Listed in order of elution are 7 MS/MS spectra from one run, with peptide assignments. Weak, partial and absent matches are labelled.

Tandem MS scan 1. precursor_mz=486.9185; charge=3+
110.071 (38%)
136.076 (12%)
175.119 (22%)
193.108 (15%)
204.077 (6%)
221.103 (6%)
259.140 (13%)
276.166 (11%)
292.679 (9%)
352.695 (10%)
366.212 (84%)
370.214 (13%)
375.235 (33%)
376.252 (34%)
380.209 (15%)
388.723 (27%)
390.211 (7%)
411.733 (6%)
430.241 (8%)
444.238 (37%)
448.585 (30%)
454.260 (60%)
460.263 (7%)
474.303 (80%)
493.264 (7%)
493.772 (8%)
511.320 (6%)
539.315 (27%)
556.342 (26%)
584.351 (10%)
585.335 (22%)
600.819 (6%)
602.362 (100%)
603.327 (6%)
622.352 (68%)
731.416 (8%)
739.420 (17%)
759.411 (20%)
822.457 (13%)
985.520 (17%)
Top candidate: [TMTpro]-AYT[Phospho]HQVVTR
Assignment confidence: 99%
Theoretical neutral mass: 1457.7353 Da; Share of listed intensity explained: 74%; Bond coverage: 8 of 8; Protein: Cyclin-dependent kinase 7 (CDK7, P50613)
Peak annotations:
110.071 (38%) (immonium H)
136.076 (12%) (immonium Y)
175.119 (22%) (y1)
193.108 (15%) (unknown)
204.077 (6%) (unknown)
221.103 (6%) (unknown)
259.140 (13%) (y2-NH3)
276.166 (11%) (y2)
292.679 (9%) (y5-H2O++)
352.695 (10%) (unknown)
366.212 (84%) (unknown)
370.214 (13%) (y6++)
375.235 (33%) (y3)
376.252 (34%) (b1)
380.209 (15%) (b4-H3PO4++)
388.723 (27%) (unknown)
390.211 (7%) (unknown)
411.733 (6%) (y7-H3PO4++)
430.241 (8%) (unknown)
444.238 (37%) (b5-H3PO4++)
448.585 (30%) (unknown)
454.260 (60%) (prec-H3PO4+++)
460.263 (7%) (unknown)
474.303 (80%) (y4)
493.264 (7%) (y8-H3PO4++)
493.772 (8%) (b6-H3PO4++)
511.320 (6%) (a2)
539.315 (27%) (b2)
556.342 (26%) (unknown)
584.351 (10%) (y5-H2O)
585.335 (22%) (y5-NH3)
600.819 (6%) (unknown)
602.362 (100%) (y5)
603.327 (6%) (unknown)
622.352 (68%) (b3-H3PO4)
731.416 (8%) (unknown)
739.420 (17%) (y6)
759.411 (20%) (b4-H3PO4)
822.457 (13%) (y7-H3PO4)
985.520 (17%) (y8-H3PO4)

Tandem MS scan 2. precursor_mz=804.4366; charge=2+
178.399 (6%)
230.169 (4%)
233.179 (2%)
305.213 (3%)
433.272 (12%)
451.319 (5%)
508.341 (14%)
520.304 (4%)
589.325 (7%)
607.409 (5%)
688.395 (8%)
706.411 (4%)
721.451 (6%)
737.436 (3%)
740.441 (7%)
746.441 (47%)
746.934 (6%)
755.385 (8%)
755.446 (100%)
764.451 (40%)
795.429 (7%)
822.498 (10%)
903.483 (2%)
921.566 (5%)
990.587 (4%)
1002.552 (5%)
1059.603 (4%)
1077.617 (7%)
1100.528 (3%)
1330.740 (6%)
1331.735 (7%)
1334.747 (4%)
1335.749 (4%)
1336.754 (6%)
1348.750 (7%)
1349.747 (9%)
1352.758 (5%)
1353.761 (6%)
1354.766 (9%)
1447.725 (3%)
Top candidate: [TMTpro]-QSS[Phospho]VTNVGK[TMTpro]
Assignment confidence: 98%
Theoretical neutral mass: 1606.8577 Da; Share of listed intensity explained: 51%; Bond coverage: 8 of 8; Protein: Rho GTPase-activating protein 11A (ARHGAP11A, Q6P4F7)
Peak annotations:
178.399 (6%) (unknown)
230.169 (4%) (unknown)
233.179 (2%) (unknown)
305.213 (3%) (intact tag)
433.272 (12%) (b1)
451.319 (5%) (y1)
508.341 (14%) (y2)
520.304 (4%) (b2)
589.325 (7%) (b3-H3PO4)
607.409 (5%) (y3)
688.395 (8%) (b4-H3PO4)
706.411 (4%) (unknown)
721.451 (6%) (y4)
737.436 (3%) (unknown)
740.441 (7%) (unknown)
746.441 (47%) (unknown)
746.934 (6%) (unknown)
755.385 (8%) (unknown)
755.446 (100%) (prec-H3PO4++)
764.451 (40%) (unknown)
795.429 (7%) (prec-H2O++)
822.498 (10%) (y5)
903.483 (2%) (b6-H3PO4)
921.566 (5%) (y6)
990.587 (4%) (y7-H3PO4)
1002.552 (5%) (b7-H3PO4)
1059.603 (4%) (unknown)
1077.617 (7%) (y8-H3PO4)
1100.528 (3%) (b7)
1330.740 (6%) (unknown)
1331.735 (7%) (unknown)
1334.747 (4%) (unknown)
1335.749 (4%) (unknown)
1336.754 (6%) (unknown)
1348.750 (7%) (unknown)
1349.747 (9%) (unknown)
1352.758 (5%) (unknown)
1353.761 (6%) (unknown)
1354.766 (9%) (unknown)
1447.725 (3%) (unknown)

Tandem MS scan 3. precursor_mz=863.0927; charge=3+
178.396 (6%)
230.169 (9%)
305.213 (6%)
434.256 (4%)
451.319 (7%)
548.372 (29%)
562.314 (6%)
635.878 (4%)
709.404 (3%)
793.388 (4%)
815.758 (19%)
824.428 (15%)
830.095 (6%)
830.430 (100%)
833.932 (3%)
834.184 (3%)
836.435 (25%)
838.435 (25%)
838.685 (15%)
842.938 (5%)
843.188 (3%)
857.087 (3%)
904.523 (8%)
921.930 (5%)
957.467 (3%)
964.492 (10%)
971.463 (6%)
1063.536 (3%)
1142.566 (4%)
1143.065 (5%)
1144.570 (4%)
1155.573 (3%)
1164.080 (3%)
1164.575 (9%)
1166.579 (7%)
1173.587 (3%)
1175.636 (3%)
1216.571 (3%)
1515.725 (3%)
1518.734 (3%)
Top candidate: [TMTpro]-STS[Phospho]GPRPGC[Carbamidomethyl]QPSSPC[Carbamidomethyl]VPK[TMTpro]
Assignment confidence: 45%
Other possibilities: [TMTpro]-S[Phospho]TSGPRPGC[Carbamidomethyl]QPSSPC[Carbamidomethyl]VPK[TMTpro] (confidence 30%); [TMTpro]-ST[Phospho]SGPRPGC[Carbamidomethyl]QPSSPC[Carbamidomethyl]VPK[TMTpro] (confidence 10%)
Protein: TRAF-type zinc finger domain-containing protein 1 (TRAFD1, O14545)
Peak annotations for the leading candidate:
178.396 (6%) (unknown)
230.169 (9%) (unknown)
305.213 (6%) (intact tag)
434.256 (4%) (unknown)
451.319 (7%) (y1)
548.372 (29%) (y2)
562.314 (6%) (b3-H3PO4)
635.878 (4%) (unknown)
709.404 (3%) (unknown)
793.388 (4%) (b13-H3PO4++)
815.758 (19%) (unknown)
824.428 (15%) (unknown)
830.095 (6%) (unknown)
830.430 (100%) (prec-H3PO4+++)
833.932 (3%) (unknown)
834.184 (3%) (unknown)
836.435 (25%) (unknown)
838.435 (25%) (unknown)
838.685 (15%) (unknown)
842.938 (5%) (unknown)
843.188 (3%) (unknown)
857.087 (3%) (prec-H2O+++)
904.523 (8%) (y5)
921.930 (5%) (b15-H3PO4++)
957.467 (3%) (unknown)
964.492 (10%) (y15++)
971.463 (6%) (b16-H3PO4++)
1063.536 (3%) (unknown)
1142.566 (4%) (unknown)
1143.065 (5%) (unknown)
1144.570 (4%) (unknown)
1155.573 (3%) (unknown)
1164.080 (3%) (unknown)
1164.575 (9%) (unknown)
1166.579 (7%) (unknown)
1173.587 (3%) (unknown)
1175.636 (3%) (y8)
1216.571 (3%) (unknown)
1515.725 (3%) (unknown)
1518.734 (3%) (unknown)

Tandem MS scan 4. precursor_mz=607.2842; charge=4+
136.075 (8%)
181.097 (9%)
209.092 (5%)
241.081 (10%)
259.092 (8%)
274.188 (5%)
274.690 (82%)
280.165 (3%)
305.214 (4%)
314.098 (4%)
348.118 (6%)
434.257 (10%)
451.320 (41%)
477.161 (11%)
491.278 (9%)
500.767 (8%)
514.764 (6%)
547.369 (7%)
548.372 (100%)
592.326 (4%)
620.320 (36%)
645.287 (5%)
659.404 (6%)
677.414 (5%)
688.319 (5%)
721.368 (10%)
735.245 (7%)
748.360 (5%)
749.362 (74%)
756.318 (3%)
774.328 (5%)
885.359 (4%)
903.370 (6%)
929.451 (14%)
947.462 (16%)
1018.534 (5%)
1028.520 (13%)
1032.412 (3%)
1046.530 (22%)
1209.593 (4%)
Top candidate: [TMTpro]-EGEEPTVYS[Phospho]DEEEPK[TMTpro]
Assignment confidence: 90%
Other possibilities: [TMTpro]-EGEEPTVY[Phospho]SDEEEPK[TMTpro] (confidence 5%)
Theoretical neutral mass: 2425.1071 Da; Share of listed intensity explained: 82%; Bond coverage: 10 of 14; Protein: Membrane-associated progesterone receptor component 1 (PGRMC1, O00264)
Peak annotations for the leading candidate:
136.075 (8%) (immonium Y)
181.097 (9%) (unknown)
209.092 (5%) (unknown)
241.081 (10%) (EE-H2O internal)
259.092 (8%) (EE internal)
274.188 (5%) (unknown)
274.690 (82%) (y2++)
280.165 (3%) (unknown)
305.214 (4%) (intact tag)
314.098 (4%) (unknown)
348.118 (6%) (unknown)
434.257 (10%) (b1)
451.320 (41%) (y1)
477.161 (11%) (unknown)
491.278 (9%) (b2)
500.767 (8%) (unknown)
514.764 (6%) (unknown)
547.369 (7%) (unknown)
548.372 (100%) (y2)
592.326 (4%) (a3)
620.320 (36%) (b3)
645.287 (5%) (unknown)
659.404 (6%) (y3-H2O)
677.414 (5%) (y3)
688.319 (5%) (unknown)
721.368 (10%) (a4)
735.245 (7%) (unknown)
748.360 (5%) (unknown)
749.362 (74%) (b4)
756.318 (3%) (unknown)
774.328 (5%) (unknown)
885.359 (4%) (unknown)
903.370 (6%) (unknown)
929.451 (14%) (b6-H2O)
947.462 (16%) (b6)
1018.534 (5%) (a7)
1028.520 (13%) (b7-H2O)
1032.412 (3%) (unknown)
1046.530 (22%) (b7)
1209.593 (4%) (b8)

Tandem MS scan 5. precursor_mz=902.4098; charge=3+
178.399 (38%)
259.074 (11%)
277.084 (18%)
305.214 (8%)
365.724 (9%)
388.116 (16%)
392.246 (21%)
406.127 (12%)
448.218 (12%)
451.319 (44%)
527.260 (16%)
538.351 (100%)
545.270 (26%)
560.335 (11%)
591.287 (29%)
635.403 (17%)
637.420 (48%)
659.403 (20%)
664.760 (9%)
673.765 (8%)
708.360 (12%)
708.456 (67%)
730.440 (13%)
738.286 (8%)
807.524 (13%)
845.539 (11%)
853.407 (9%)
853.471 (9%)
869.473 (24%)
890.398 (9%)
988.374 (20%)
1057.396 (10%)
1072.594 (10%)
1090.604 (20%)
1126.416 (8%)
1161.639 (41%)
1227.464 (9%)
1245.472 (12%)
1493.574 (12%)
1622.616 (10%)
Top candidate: [TMTpro]-C[Carbamidomethyl]GS[Phospho]PSDSSTTEEM[Oxidation]EVAVSK[TMTpro]
Assignment confidence: 95%
Theoretical neutral mass: 2704.2106 Da; Share of listed intensity explained: 55%; Bond coverage: 8 of 18; Protein: RAC-beta serine/threonine-protein kinase (AKT2, P31751)
Peak annotations:
178.399 (38%) (unknown)
259.074 (11%) (EM[Oxidation]-H2O internal)
277.084 (18%) (EM[Oxidation] internal)
305.214 (8%) (intact tag)
365.724 (9%) (unknown)
388.116 (16%) (EEM[Oxidation]-H2O internal)
392.246 (21%) (unknown)
406.127 (12%) (EEM[Oxidation] internal)
448.218 (12%) (unknown)
451.319 (44%) (y1)
527.260 (16%) (unknown)
538.351 (100%) (y2)
545.270 (26%) (unknown)
560.335 (11%) (unknown)
591.287 (29%) (b3-H3PO4)
635.403 (17%) (unknown)
637.420 (48%) (y3)
659.403 (20%) (unknown)
664.760 (9%) (unknown)
673.765 (8%) (unknown)
708.360 (12%) (unknown)
708.456 (67%) (y4)
730.440 (13%) (unknown)
738.286 (8%) (unknown)
807.524 (13%) (y5)
845.539 (11%) (unknown)
853.407 (9%) (unknown)
853.471 (9%) (unknown)
869.473 (24%) (unknown)
890.398 (9%) (b6-H3PO4)
988.374 (20%) (b6)
1057.396 (10%) (b7-H2O)
1072.594 (10%) (unknown)
1090.604 (20%) (unknown)
1126.416 (8%) (unknown)
1161.639 (41%) (unknown)
1227.464 (9%) (unknown)
1245.472 (12%) (b9-H2O)
1493.574 (12%) (b11)
1622.616 (10%) (b12)

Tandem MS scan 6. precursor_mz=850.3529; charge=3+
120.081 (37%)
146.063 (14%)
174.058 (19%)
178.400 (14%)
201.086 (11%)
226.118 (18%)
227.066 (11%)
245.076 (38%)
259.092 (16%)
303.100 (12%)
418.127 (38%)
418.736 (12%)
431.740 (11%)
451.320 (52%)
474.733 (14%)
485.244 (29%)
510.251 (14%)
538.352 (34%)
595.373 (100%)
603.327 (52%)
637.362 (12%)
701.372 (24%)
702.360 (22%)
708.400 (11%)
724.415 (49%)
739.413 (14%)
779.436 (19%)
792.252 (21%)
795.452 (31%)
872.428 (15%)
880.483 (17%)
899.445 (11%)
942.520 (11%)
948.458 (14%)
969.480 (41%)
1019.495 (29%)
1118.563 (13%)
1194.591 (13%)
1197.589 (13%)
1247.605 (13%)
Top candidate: [Acetyl]-MEDMNEYS[Phospho]NIEEFAEGSK[TMTpro]
Assignment confidence: 85%
Other possibilities: [Acetyl]-MEDMNEY[Phospho]SNIEEFAEGSK[TMTpro] (confidence 15%)
Theoretical neutral mass: 2548.0347 Da; Share of listed intensity explained: 52%; Bond coverage: 10 of 17; Protein: Heterogeneous nuclear ribonucleoprotein D-like (HNRNPDL, O14979)
Peak annotations for the leading candidate:
120.081 (37%) (immonium F)
146.063 (14%) (a1)
174.058 (19%) (b1)
178.400 (14%) (unknown)
201.086 (11%) (AE internal)
226.118 (18%) (unknown)
227.066 (11%) (ED-H2O internal)
245.076 (38%) (ED internal)
259.092 (16%) (EE internal)
303.100 (12%) (b2)
418.127 (38%) (b3)
418.736 (12%) (unknown)
431.740 (11%) (unknown)
451.320 (52%) (y1)
474.733 (14%) (unknown)
485.244 (29%) (unknown)
510.251 (14%) (unknown)
538.352 (34%) (y2)
595.373 (100%) (y3)
603.327 (52%) (unknown)
637.362 (12%) (unknown)
701.372 (24%) (unknown)
702.360 (22%) (unknown)
708.400 (11%) (unknown)
724.415 (49%) (y4)
739.413 (14%) (unknown)
779.436 (19%) (unknown)
792.252 (21%) (b6)
795.452 (31%) (y5)
872.428 (15%) (unknown)
880.483 (17%) (unknown)
899.445 (11%) (unknown)
942.520 (11%) (y6)
948.458 (14%) (unknown)
969.480 (41%) (unknown)
1019.495 (29%) (unknown)
1118.563 (13%) (unknown)
1194.591 (13%) (unknown)
1197.589 (13%) (unknown)
1247.605 (13%) (unknown)

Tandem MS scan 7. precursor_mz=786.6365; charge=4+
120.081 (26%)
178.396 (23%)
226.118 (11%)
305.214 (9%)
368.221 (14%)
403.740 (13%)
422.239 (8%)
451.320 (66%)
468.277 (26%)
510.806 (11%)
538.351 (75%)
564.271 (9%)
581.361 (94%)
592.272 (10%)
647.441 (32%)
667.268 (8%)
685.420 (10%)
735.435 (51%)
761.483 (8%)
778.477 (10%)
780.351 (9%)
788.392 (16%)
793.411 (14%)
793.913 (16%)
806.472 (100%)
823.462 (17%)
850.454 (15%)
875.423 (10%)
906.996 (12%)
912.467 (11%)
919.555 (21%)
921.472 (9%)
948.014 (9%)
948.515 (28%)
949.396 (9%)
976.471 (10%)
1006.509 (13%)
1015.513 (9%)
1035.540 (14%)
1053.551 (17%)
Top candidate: [TMTpro]-YLPGAITSPDEHILT[Phospho]PDS[Phospho]SFSK[TMTpro]
Assignment confidence: 45%
Other possibilities: [TMTpro]-YLPGAITSPDEHILT[Phospho]PDSS[Phospho]FSK[TMTpro] (confidence 30%); [TMTpro]-YLPGAITS[Phospho]PDEHILTPDS[Phospho]SFSK[TMTpro] (confidence 10%); [TMTpro]-YLPGAITS[Phospho]PDEHILTPDSS[Phospho]FSK[TMTpro] (confidence 5%)
Protein: Microtubule-associated protein 1A (MAP1A, P78559)
Peak annotations for the leading candidate:
120.081 (26%) (immonium F)
178.396 (23%) (unknown)
226.118 (11%) (PGA internal)
305.214 (9%) (intact tag)
368.221 (14%) (unknown)
403.740 (13%) (unknown)
422.239 (8%) (unknown)
451.320 (66%) (y1)
468.277 (26%) (b1)
510.806 (11%) (unknown)
538.351 (75%) (y2)
564.271 (9%) (unknown)
581.361 (94%) (b2)
592.272 (10%) (PDEHI internal)
647.441 (32%) (unknown)
667.268 (8%) (unknown)
685.420 (10%) (y3)
735.435 (51%) (b4)
761.483 (8%) (unknown)
778.477 (10%) (a5)
780.351 (9%) (unknown)
788.392 (16%) (unknown)
793.411 (14%) (b12++)
793.913 (16%) (b12++ isotope)
806.472 (100%) (b5)
823.462 (17%) (unknown)
850.454 (15%) (unknown)
875.423 (10%) (unknown)
906.996 (12%) (unknown)
912.467 (11%) (unknown)
919.555 (21%) (b6)
921.472 (9%) (unknown)
948.014 (9%) (b15-H3PO4++)
948.515 (28%) (unknown)
949.396 (9%) (unknown)
976.471 (10%) (unknown)
1006.509 (13%) (unknown)
1015.513 (9%) (unknown)
1035.540 (14%) (unknown)
1053.551 (17%) (y7-H3PO4)

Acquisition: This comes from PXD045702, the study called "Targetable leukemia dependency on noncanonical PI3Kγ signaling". Organism: Homo sapiens. Urea lysis, reduction/alkylation, LysC/trypsin digestion, TMTpro-18plex labelling, Fe-NTA phosphopeptide enrichment (mini-phos), StageTip desalting; nanoLC on Accucore C18 column, Orbitrap Fusion Lumos with FAIMSpro, high-resolution MS2. The proteins underwent trypsin digestion. Fragmentation by HCD; spectra measured on Orbitrap Fusion Lumos.